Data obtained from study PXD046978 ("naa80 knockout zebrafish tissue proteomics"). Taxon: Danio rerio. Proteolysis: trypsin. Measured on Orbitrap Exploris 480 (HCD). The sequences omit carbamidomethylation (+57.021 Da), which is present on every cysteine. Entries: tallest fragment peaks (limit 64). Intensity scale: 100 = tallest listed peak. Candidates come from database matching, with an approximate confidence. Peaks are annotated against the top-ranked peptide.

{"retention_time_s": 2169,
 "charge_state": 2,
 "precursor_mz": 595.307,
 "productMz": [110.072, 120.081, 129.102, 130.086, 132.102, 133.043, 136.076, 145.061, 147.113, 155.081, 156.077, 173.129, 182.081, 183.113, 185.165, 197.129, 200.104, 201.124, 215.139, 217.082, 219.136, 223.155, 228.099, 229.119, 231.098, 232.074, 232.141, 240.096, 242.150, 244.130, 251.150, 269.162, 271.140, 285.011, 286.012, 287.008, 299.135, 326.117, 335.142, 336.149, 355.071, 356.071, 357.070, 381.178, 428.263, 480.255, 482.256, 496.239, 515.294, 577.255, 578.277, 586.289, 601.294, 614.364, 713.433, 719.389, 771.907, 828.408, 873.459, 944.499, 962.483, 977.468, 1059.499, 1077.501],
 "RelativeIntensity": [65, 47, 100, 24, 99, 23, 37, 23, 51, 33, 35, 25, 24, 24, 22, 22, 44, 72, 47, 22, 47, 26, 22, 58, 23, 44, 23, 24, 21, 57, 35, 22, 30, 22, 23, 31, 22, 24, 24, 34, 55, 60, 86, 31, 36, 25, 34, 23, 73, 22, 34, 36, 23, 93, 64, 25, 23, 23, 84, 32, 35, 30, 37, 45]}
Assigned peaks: 133.043 C(cam) immonium, 145.061 b2, 228.099 b3-18, 232.141 y2, 299.135 b4-18, 428.263 y4, 515.294 y5, 614.364 y6, 713.433 y7, 873.459 y8, 944.499 y9
Leading candidate: SGTACVVSPVGR
Estimated confidence: very strong
Protein: Branched-chain-amino-acid aminotransferase (bcat1, Q6PC10)
Location: 331-342
Residues whose order the peaks leave open: S1-G2, P9-V10, G11-R12